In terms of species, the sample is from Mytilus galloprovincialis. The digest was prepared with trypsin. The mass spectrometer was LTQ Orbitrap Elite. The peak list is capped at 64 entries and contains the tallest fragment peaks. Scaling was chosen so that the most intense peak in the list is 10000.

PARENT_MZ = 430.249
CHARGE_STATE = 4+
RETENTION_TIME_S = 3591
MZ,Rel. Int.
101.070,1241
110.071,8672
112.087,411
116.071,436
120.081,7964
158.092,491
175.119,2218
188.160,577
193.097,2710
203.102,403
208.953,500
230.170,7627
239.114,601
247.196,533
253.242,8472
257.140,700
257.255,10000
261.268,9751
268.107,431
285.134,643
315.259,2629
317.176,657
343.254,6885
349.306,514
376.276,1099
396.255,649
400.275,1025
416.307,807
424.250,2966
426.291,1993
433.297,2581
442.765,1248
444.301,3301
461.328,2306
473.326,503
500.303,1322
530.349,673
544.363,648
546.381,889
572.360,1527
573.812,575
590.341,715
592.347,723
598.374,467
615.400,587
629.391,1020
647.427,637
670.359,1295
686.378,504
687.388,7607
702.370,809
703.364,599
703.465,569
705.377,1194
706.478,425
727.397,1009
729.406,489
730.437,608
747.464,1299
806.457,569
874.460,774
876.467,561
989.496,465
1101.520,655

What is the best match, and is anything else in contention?
(tmt)-LTQDFHTNK(tmt)R [confident]

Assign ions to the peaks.
101.070 is imm(Q); 110.071 is imm(H); 112.087 is imm(R-NH3); 120.081 is imm(F); 158.092 is y(1)-NH3; 175.119 is y(1); 230.170 is whole tag; 239.114 is internal HT; 257.140 is internal FH-CO; 285.134 is internal FH; 315.259 is a(1); 343.254 is b(1); 416.307 is a(2); 426.291 is b(2)-H2O; 442.765 is y(5)^2; 444.301 is b(2); 544.363 is a(3); 572.360 is b(3); 573.812 is y(7)^2; 629.391 is y(3)-NH3; 670.359 is b(4)-NH3; 687.388 is b(4); 730.437 is y(4)-NH3; 747.464 is y(4)

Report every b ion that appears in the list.
b1, b2, b3 and b4.